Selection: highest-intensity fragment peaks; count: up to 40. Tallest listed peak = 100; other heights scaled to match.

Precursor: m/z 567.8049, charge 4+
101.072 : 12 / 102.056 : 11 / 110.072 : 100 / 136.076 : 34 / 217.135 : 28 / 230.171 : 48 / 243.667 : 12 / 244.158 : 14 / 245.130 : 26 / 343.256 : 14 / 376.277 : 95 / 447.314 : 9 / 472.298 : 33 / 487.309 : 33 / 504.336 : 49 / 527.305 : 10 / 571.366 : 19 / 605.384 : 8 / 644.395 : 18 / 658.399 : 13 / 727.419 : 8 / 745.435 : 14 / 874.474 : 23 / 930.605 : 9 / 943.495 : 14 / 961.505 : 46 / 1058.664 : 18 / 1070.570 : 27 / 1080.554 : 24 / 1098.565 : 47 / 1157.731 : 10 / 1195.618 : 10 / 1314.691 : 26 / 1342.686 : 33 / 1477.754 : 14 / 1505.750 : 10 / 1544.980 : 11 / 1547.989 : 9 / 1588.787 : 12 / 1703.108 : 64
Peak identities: y1 +K(tmt) (376.28), y2 +Q (504.34), y3 +T (605.38), b1 +(tmt)-I (343.26), b2 +E (472.30), b3 +V (571.37), b4 +S (658.40), b5 +S (745.44), b6 +E (874.47), b7 +S (961.51), b8 +H (1098.57), b9 +P (1195.62), b10 +F (1342.69), b11 +Y (1505.75), y2-NH3 (487.31), y2-NH3 2+ (244.16), y4-H2O (644.40), b5-H2O (727.42), b7-H2O (943.50), b8-H2O (1080.55), b12-H2O (1588.79), a8 (1070.57), a10 (1314.69), a11 (1477.75), int. PF-CO (217.14), int. PF (245.13), Q immonium (101.07), E immonium (102.06), H immonium (110.07), Y immonium (136.08), tag ion (230.17)
Proposed peptides:
* (tmt)-IEVSSESHPFYTGTQK(tmt) [99%]
Modifications: a TMT 6/10/11-plex tag on the N-terminus and a TMT 6/10/11-plex tag on K16
Error: +2.9 ppm
Explained intensity: 85%
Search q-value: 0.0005
From protein: Large ribosomal subunit protein bL31B (rpmE2, Q0K929)
Position in protein: 47-62
Precursor neutral mass: 2267.190 Da

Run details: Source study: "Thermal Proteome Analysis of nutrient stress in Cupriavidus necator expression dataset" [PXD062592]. The sample was prepared from Cupriavidus necator H16. Recorded for this sample: strain: H16; material: cells. The peptides come from proteins digested with trypsin. The measurements were made on Q Exactive. Note that fragments of known charge are reported as if singly charged.